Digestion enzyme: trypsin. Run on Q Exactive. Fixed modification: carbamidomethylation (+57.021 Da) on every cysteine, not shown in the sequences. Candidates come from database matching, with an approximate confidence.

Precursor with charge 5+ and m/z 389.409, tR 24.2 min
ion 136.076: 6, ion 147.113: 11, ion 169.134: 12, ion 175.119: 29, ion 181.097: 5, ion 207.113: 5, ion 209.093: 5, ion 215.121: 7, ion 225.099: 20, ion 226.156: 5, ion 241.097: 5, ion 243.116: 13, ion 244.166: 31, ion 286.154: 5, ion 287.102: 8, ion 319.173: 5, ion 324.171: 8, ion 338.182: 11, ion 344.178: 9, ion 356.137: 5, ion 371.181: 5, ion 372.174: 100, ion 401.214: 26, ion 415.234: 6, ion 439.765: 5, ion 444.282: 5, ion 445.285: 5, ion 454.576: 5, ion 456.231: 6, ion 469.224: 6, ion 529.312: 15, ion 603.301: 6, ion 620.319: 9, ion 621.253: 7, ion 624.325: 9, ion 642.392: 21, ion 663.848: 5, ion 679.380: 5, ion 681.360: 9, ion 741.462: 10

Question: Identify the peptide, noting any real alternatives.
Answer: LMSHLPQEEHVIKPER
Est. probability: 99%

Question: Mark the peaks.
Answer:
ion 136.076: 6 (n/a), ion 147.113: 11 (n/a), ion 169.134: 12 (n/a), ion 175.119: 29 (y1), ion 181.097: 5 (n/a), ion 207.113: 5 (n/a), ion 209.093: 5 (n/a), ion 215.121: 7 (n/a), ion 225.099: 20 (n/a), ion 226.156: 5 (n/a), ion 241.097: 5 (n/a), ion 243.116: 13 (n/a), ion 244.166: 31 (n/a), ion 286.154: 5 (y2-H2O), ion 287.102: 8 (n/a), ion 319.173: 5 (n/a), ion 324.171: 8 (n/a), ion 338.182: 11 (int(SHL)), ion 344.178: 9 (n/a), ion 356.137: 5 (int(MSH)), ion 371.181: 5 (n/a), ion 372.174: 100 (n/a), ion 401.214: 26 (y3), ion 415.234: 6 (n/a), ion 439.765: 5 (y7++), ion 444.282: 5 (n/a), ion 445.285: 5 (n/a), ion 454.576: 5 (y11+++), ion 456.231: 6 (n/a), ion 469.224: 6 (b4), ion 529.312: 15 (y4), ion 603.301: 6 (n/a), ion 620.319: 9 (n/a), ion 621.253: 7 (n/a), ion 624.325: 9 (y10-NH3++), ion 642.392: 21 (y5), ion 663.848: 5 (n/a), ion 679.380: 5 (n/a), ion 681.360: 9 (y11++), ion 741.462: 10 (y6)

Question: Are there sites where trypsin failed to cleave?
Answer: Zero.

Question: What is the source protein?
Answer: Dynamin family protein (M513_10389, A0A085LUW3), residues 393 to 408.

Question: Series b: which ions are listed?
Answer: b4.